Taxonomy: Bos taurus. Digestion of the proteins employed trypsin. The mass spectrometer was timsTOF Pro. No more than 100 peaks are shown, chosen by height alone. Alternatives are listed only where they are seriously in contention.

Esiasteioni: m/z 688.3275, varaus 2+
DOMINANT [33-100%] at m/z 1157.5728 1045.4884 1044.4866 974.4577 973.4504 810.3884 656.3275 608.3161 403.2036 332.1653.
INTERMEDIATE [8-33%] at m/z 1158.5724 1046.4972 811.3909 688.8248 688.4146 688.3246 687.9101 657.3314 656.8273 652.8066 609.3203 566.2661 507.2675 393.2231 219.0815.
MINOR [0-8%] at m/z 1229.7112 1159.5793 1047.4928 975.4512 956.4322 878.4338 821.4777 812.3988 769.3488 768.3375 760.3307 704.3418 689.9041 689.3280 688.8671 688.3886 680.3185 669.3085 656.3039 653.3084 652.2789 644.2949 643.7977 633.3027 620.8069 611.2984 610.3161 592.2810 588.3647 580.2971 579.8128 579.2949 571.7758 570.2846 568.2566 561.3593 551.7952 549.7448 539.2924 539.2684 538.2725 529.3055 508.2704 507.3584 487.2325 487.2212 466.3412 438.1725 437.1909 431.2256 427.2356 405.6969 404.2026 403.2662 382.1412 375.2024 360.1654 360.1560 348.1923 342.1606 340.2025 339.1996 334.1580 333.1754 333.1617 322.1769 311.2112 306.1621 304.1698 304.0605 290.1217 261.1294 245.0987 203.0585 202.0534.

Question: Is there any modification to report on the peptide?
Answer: Yes. On the peptide: oxidation on M2 and oxidation on W6.

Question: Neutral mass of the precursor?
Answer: 1374.640 Da, obtained as 2 × (m/z − 1.00728).

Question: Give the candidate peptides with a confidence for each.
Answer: AM[+15.9949]IAYW[+15.9949]TNFAR
Probability: 0.90

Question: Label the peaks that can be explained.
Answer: 393.2231: y3, 507.2675: y4, 608.3161: y5, 810.3884: y6, 405.6969: y6^2, 973.4504: y7, 487.2325: y7^2, 1044.4866: y8, 1157.5728: y9, 579.2949: y9^2, 652.8066: y10^2, 219.0815: b2, 332.1653: b3, 403.2036: b4, 566.2661: b5, 768.3375: b6, 956.4322: y7-NH3, 570.2846: y9-H2O^2, 620.8069: y10-CH4SO^2, 643.7977: y10-H2O^2, 644.2949: y10-NH3^2, 339.1996: b4-CH4SO, 704.3418: b6-CH4SO, 304.1698: a3, 538.2725: a5, 656.3275: precursor-CH4SO^2, 688.3246: precursor^2, 348.1923: internal IAY, 508.2704: y4 iso1, 609.3203: y5 iso1, 653.3084: y10^2 iso1, 656.8273: precursor-CH4SO^2 iso1, 657.3314: precursor-CH4SO^2 iso2, 688.8248: precursor^2 iso1, 689.3280: precursor^2 iso2, 811.3909: y6 iso1, 812.3988: y6 iso2, 974.4577: y7 iso1, 1045.4884: y8 iso1, 1046.4972: y8 iso2, 1047.4928: y8 iso3, 1158.5724: y9 iso1, 1159.5793: y9 iso2

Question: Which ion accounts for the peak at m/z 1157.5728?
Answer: The ion y9 accounts for m/z 1157.5728: the last 9 residues (IAYWTNFAR), charge 1+.

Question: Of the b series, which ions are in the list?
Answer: b2, b3, b4, b5 and b6.

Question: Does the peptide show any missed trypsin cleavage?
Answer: None present.

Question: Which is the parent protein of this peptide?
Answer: Bile salt-activated lipase (CEL, P30122), residues 481 to 491.